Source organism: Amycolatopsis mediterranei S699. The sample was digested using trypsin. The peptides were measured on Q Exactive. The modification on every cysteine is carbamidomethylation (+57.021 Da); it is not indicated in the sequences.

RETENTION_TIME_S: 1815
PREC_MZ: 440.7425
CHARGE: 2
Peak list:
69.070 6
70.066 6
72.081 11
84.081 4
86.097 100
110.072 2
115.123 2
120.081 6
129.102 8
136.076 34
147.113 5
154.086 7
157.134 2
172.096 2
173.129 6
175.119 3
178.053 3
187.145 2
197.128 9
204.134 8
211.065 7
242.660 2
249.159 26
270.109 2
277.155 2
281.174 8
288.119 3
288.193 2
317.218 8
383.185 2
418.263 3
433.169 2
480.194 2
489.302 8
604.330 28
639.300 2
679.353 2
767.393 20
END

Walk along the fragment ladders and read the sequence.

Precursor at m/z 440.7425 and 2+, hence neutral mass 879.470 Da.

Series: y; read from: C-terminus; start: water plus a proton (19.018):
y1 147.113: +128.095 = K
y2 204.134: +57.021 = G
y3 317.218: +113.084 = L/I
y4 418.263: +101.045 = T
y5 489.302: +71.039 = A
y6 604.330: +115.028 = D
y7 767.393: +163.063 = Y
From the last y ion up to MH+: 113.08 = L/I

Calculated mass 879.470 Da; matched peptide IYDATLGK. Telling L from I takes more than these masses.

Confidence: secure
Annotated peaks:
* 84.081 = K-NH3 immonium
* 86.097 = L/I immonium
* 129.102 = y1-H2O
* 136.076 = Y immonium
* 147.113 = y1
* 204.134 = y2
* 249.159 = a2
* 270.109 = internal DAT-H2O
* 277.155 = b2
* 288.119 = internal DAT
* 317.218 = y3
* 418.263 = y4
* 489.302 = y5
* 604.330 = y6
* 767.393 = y7